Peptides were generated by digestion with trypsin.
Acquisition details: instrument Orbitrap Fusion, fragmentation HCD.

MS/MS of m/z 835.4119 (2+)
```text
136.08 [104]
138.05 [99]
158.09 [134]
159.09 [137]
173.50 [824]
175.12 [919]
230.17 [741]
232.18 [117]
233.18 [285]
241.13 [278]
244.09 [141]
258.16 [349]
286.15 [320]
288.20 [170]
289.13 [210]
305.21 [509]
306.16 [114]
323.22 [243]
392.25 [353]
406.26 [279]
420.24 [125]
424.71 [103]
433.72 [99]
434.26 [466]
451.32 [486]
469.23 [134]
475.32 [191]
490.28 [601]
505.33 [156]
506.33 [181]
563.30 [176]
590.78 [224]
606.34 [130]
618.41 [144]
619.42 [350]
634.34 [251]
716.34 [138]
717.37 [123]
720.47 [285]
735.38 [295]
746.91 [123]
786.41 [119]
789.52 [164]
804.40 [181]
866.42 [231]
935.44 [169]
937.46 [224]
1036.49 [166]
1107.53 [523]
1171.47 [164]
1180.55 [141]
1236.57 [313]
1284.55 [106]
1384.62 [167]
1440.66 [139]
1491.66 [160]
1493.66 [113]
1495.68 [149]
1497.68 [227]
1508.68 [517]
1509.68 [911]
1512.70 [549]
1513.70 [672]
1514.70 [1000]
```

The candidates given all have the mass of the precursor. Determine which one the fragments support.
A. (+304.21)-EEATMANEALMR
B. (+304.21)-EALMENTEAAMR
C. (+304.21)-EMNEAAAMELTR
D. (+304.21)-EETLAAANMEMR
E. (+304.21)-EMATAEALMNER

Candidate A. Count of matched b and y ions: 15 for A, 5 for B, 4 for C, 7 for D and 5 for E.

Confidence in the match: 99%
Fragment ions: y1 = 175.12, y4 = 490.28, y10 = 1107.53, tag ion = 305.21, b1 = 434.26, y11 = 1236.57, b4 = 735.38, a1 = 406.26, b3 = 634.34, b5 = 866.42, b6 = 937.46, y2-NH3 = 289.13, y7 = 804.40, b2 = 563.30, y8 = 935.44, y9 = 1036.49, b8 = 1180.55, y6-NH3 = 716.34, y1-NH3 = 158.09, a3 = 606.34, b4-H2O = 717.37, y2 = 306.16